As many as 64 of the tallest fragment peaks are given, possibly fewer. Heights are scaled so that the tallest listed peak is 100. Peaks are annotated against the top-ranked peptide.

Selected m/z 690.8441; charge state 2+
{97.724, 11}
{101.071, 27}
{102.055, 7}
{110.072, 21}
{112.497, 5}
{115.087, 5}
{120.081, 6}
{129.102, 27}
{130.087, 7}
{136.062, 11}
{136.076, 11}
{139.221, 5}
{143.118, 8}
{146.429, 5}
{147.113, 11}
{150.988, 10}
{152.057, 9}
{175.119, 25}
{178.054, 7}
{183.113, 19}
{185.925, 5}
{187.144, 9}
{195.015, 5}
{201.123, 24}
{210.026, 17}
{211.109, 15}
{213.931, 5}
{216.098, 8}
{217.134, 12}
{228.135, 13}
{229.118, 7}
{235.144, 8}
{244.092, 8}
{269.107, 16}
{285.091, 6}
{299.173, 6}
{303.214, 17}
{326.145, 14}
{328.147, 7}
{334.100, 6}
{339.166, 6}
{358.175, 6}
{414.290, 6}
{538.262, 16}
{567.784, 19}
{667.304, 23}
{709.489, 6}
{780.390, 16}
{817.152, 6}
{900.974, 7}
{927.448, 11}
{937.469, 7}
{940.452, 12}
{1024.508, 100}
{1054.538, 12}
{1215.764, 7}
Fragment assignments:
ion	m/z
y(1)	175.119
y(4)	538.262
y(5)	667.304
y(6)	780.390
y(8)	1024.508
b(2)	229.118
y(9)-H2O++	567.784
b(2)-H2O	211.109
b(3)-H2O	339.166
a(1)	102.055
a(2)	201.123
VQ internal	228.135
Q immonium	101.071
F immonium	120.081
Y immonium	136.076
Top candidate: EVQPFIEAYER
Confidence: very strong, 99%
Also possible: none found
Cleavages seen: 6 of 10; Source protein: Membrane protein insertase YidC (yidC, P65628); Precursor neutral mass: 1379.674 Da; Order taken from the database: E1-V2, P4-F5, A8-E10

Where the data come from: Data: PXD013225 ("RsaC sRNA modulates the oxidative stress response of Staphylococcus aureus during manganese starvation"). Derived from Staphylococcus aureus. Sample details: material: cytoplasmic proteins; method: label-free nanoLC-MS/MS. The protein sample was treated with trypsin for digestion.